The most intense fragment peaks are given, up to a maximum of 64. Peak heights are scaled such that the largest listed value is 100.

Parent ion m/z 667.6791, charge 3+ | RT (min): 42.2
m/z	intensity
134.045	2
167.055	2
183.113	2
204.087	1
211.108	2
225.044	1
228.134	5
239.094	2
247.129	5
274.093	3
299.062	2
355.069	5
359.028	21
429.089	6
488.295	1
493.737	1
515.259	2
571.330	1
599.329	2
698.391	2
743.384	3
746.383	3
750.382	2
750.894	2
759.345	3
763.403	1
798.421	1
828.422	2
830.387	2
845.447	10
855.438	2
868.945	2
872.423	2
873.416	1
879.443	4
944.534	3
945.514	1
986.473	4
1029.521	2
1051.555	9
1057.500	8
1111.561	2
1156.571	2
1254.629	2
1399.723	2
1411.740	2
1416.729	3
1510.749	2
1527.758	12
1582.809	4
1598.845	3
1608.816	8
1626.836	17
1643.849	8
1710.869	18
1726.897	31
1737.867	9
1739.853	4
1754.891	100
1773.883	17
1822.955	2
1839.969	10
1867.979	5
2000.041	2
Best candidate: LNPRFDENAVVRNTQID (0.99)
Calculated monoisotopic mass: 2000.0076 Da | Intensity explained: 62% | Protein match: Galectin-9 (LGALS9, O00182) | Protein's organism: Homo sapiens | Measured neutral mass: 2000.015 Da | Order taken from the database: L1-N2, P3-D6
Fragment assignments: b15 (1754.89); a15 (1726.90); b14 (1626.84); y15 (1773.88); y7 (845.45); b15-NH3 (1737.87); b9 (1057.50); b14-H2O (1608.82); y2 (247.13); b2 (228.13); b16 (1867.98); b8 (986.47); b6 (743.38); int. PRFDEN (759.35); a14 (1598.85); y6 (746.38); b12 (1411.74); b15-H2O++ (868.95); b7 (872.42); b10 (1156.57); y1 (134.05); b2-NH3 (211.11); y7-NH3 (828.42); b8++ (493.74); b13++ (763.40)

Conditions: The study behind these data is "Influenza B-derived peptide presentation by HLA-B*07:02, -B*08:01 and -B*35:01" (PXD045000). Sample: Homo sapiens. Recorded for this sample: strain: C1R.B*07:02; material: B-lymphoblastoid cells; genotype: transfected with HLA-B*07:02; treatment: uninfected; extract: HLA class I peptides immunopurified with W6/32 antibody; fraction: pool 6. The workflow contained no protease digestion step. Source instrument: Q Exactive.